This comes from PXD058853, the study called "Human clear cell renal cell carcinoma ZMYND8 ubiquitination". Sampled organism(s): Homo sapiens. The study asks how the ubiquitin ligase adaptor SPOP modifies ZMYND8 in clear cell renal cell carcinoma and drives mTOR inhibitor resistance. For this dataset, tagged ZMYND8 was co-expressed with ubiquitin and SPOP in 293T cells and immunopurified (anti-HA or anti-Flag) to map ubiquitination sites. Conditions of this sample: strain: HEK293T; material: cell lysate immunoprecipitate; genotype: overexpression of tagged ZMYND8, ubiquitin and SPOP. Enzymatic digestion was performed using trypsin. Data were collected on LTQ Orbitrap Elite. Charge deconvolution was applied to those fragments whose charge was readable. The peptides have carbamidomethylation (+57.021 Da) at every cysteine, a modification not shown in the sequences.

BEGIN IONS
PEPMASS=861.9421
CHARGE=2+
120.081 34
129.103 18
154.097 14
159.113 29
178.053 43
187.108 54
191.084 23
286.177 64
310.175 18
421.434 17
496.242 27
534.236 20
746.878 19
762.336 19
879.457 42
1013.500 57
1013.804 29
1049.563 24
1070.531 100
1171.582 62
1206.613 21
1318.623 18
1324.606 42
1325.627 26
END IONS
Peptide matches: {"SVVICDGLGQVVGEYK": "fairly high"}
Mods: only the fixed ones
Molecular formula: C75H123N19O25S
Error: +2.2 ppm
Cleavages seen: 7 of 15
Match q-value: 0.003
Source protein: E3 ubiquitin-protein ligase TRIM56 (TRIM56, Q9BRZ2)
Residues: 657-672
Observed mass: 1721.870 Da
Specificity: one end was not made by the enzyme
Residues the ladder does not order: S1-V2, C5-D6, G7-L8, G9-V12, G13-E14, Y15-K16
Matched peaks:
129.103,y1-H2O
159.113,a2
187.108,b2
286.177,b3
310.175,y2
496.242,y4
879.457,y8
1049.563,y10
1324.606,y12